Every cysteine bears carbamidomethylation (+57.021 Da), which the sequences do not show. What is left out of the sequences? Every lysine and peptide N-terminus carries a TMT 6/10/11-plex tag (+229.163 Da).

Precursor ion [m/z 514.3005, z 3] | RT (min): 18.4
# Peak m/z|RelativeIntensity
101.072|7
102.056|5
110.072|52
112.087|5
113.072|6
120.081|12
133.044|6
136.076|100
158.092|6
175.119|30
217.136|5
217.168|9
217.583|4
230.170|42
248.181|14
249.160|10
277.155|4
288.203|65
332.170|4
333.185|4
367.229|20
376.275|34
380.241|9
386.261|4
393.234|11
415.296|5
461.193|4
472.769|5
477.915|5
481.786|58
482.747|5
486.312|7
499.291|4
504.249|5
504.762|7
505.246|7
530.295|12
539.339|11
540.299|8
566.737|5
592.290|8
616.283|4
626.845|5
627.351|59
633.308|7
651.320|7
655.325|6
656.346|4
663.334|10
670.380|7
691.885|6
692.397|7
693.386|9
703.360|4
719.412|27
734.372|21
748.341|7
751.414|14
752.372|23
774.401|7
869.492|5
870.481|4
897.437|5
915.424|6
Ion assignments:
175.119,y1 +R
288.203,y2 +I
897.437,y7
380.241,b3++ +GKD
627.351,b7++
158.092,y1-NH3
499.291,y4-NH3
102.056,imm(E)
110.072,imm(H)
112.087,imm(R-NH3)
230.170,whole tag
Peptide: GKDEHLDIR - 0.90
PTMs: only the fixed ones; Molecular formula: C61[13C]8H115N17[15N]2O20; Monoisotopic mass: 1539.8775 Da; Taxon: Rattus norvegicus; Order not fixed by the main ion series: G1-K2, E4-D7

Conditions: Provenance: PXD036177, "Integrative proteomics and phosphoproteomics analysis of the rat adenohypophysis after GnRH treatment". This sample is of Rattus norvegicus origin. Conditions of this sample: material: adenohypophysis; multiplexed conditions: negative control and GnRH (gonadorelin) treated. The digest was prepared with trypsin. For these measurements the instrument was Q Exactive HF and fragmentation was done by HCD.